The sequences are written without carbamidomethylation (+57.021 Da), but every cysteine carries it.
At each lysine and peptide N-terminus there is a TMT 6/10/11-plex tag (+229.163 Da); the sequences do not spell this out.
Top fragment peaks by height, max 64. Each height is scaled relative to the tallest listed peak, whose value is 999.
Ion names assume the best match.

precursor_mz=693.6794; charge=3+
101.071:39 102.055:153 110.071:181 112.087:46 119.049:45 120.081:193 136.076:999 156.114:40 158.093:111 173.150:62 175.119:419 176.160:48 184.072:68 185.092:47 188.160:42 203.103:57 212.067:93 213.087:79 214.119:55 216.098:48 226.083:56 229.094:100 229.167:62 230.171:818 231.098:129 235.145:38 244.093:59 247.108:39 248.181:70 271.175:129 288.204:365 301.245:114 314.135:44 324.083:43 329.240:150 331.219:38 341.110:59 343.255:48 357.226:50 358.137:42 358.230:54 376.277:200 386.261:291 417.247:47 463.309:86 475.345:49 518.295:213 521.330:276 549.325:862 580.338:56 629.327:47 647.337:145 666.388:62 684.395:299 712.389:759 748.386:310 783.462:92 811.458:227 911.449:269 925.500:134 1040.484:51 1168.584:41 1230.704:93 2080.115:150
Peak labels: 175.119 (y1) | 288.204 (y2) | 417.247 (y3) | 518.295 (y4) | 647.337 (y5) | 748.386 (y6) | 911.449 (y7) | 1040.484 (y8) | 329.240 (b1) | 386.261 (b2) | 549.325 (b3) | 712.389 (b4) | 811.458 (b5) | 925.500 (b6) | 1168.584 (b8) | 158.093 (y1-NH3) | 271.175 (y2-NH3) | 629.327 (y5-H2O) | 301.245 (a1) | 521.330 (a3) | 684.395 (a4) | 783.462 (a5) | 203.103 (int TE-CO) | 213.087 (int TE-H2O) | 214.119 (int VN) | 216.098 (int NE-CO) | 226.083 (int NE-H2O) | 229.094 (int NN) | 231.098 (int TE) | 244.093 (int NE) | 358.137 (int NNE) | 102.055 (immonium E) | 112.087 (immonium R-NH3) | 136.076 (immonium Y) | 230.171 (cleaved tag)
Assignment: VGYYVNNEYTETELR, near certain, 99%
Modified residues: only the fixed ones
Formula: C90[13C]4H140N21[15N]O31
Calculated monoisotopic mass: 2078.0159 Da
Error: +0.2 ppm
Share of listed intensity explained: 79%
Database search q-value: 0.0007
Precursor neutral mass: 2078.016 Da
Residues the ladder does not order: none

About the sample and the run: Source species: Homo sapiens. Sample conditions: strain: iPSC line with NKX2-1 GFP and SFTPC tdTomato reporters; material: iPSC-derived alveolar epithelial type 2 cells; genotype: doxycycline-inducible KRAS G12D in AAVS1; extract: whole proteome; tmt mix: doxycycline vs vehicle. Digestion of the proteins employed trypsin. Spectra were acquired on Q Exactive HF-X. The peak lists were processed by MaxQuant, which moves fragments of known charge to their 1+ m/z.